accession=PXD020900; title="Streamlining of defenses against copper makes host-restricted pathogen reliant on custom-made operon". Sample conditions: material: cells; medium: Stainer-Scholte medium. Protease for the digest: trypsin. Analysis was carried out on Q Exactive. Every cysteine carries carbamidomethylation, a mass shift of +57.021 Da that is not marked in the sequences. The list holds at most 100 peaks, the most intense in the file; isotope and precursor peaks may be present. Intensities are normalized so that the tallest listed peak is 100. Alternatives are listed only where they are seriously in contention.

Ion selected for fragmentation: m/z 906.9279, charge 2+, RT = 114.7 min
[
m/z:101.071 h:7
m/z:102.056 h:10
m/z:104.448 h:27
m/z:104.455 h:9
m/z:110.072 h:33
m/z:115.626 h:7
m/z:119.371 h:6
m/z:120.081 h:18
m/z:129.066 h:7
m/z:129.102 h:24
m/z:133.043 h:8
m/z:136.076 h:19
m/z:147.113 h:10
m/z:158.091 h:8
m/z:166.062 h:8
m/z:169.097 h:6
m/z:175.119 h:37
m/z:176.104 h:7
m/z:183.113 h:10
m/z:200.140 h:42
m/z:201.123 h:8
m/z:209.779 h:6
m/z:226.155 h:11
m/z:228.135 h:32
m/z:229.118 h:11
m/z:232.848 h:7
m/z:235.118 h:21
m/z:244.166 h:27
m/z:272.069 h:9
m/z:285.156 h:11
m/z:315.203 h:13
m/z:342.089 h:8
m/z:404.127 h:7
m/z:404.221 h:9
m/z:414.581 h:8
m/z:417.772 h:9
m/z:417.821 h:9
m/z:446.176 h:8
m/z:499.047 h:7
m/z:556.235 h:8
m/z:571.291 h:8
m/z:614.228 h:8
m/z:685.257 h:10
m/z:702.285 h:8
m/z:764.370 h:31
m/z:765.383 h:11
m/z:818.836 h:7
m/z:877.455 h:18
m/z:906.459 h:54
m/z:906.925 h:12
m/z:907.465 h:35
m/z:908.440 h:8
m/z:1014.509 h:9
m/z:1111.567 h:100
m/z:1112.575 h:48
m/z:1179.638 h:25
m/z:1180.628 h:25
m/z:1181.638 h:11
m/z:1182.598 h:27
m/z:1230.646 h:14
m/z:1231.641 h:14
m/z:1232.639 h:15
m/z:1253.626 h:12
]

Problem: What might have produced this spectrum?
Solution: NLGCDAAPHLSCIGATR (99%)

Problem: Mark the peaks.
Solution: GA-CO internal 101.07, immonium H 110.07, GA internal 129.07, immonium C(cam) 133.04, y1-NH3 158.09, AP internal 169.10, y1 175.12, LS-H2O internal 183.11, a2 200.14, LS internal 201.12, b2 228.14, PH internal 235.12, b3 285.16, y4 404.22, b6-NH3 614.23, b7-NH3 685.26, b7 702.29, y7 764.37, y8 877.46, p^2+ 906.93, y9 1014.51, y10 1111.57, y10 M+1 1112.58, y11 1182.60, y12 1253.63

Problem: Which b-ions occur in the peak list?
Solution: b2, b3 and b7.

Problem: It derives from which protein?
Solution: Methylenetetrahydrofolate reductase (metF, A0ABR4RFQ4), residues 63 to 79.

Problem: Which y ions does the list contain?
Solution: y1, y4, y7, y8, y9, y10, y11 and y12.

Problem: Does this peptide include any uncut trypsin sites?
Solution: Count: 0.